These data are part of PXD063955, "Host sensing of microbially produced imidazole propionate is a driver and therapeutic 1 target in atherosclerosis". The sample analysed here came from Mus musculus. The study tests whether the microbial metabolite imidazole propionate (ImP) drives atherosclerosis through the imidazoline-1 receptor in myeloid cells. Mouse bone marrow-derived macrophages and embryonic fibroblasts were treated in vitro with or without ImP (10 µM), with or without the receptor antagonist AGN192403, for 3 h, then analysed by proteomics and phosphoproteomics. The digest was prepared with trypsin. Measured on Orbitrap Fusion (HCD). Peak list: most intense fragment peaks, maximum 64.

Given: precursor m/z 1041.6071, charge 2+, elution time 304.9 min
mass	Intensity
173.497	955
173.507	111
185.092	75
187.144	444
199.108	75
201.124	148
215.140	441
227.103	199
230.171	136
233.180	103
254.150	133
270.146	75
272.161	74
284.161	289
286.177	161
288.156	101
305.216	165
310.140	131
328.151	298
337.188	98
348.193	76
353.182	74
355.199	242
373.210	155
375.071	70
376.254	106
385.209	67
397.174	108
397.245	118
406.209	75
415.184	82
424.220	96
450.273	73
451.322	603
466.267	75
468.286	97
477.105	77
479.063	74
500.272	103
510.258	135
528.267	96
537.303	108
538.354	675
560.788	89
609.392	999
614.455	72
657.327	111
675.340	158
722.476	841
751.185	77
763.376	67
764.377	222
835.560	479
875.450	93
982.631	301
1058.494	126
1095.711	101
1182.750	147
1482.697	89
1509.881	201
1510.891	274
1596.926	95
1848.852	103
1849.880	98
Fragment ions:
  185.092 SP internal
  187.144 a(2)+
  199.108 PE-CO internal
  201.124 SL internal
  215.140 b(2)+
  227.103 PE internal
  254.150 LAS-H2O internal
  270.146 SLS-H2O internal
  272.161 LAS internal
  286.177 b(3)+
  288.156 SLS internal
  305.216 cleaved tag
  310.140 PET-H2O internal
  328.151 PET internal
  348.193 SLF internal
  355.199 b(4)-H2O+
  373.210 b(4)+
  385.209 SLSP internal
  415.184 SPET internal
  451.322 y(1)+
  468.286 b(5)-H2O+
  528.267 PETSL internal
  538.354 y(2)+
  609.392 y(3)+
  675.340 PETSLF internal
  722.476 y(4)+
  835.560 y(5)+
  982.631 y(6)+
  1095.711 y(7)+
  1182.750 y(8)+
  1509.881 y(11)+
  1510.891 y(11)+ 13C
  1596.926 y(12)+
Candidate: TLASLSPETSLFIIASK(tmtpro) (confident)
Mods: a TMTpro tag on K17
Elemental formula: C89[13C]7H161N19[15N]2O29
Monoisotopic mass: 2081.1945 Da
Matched intensity: 67%
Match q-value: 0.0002
Observed mass: 2081.200 Da
Order taken from the database: T1-L2, P7-T9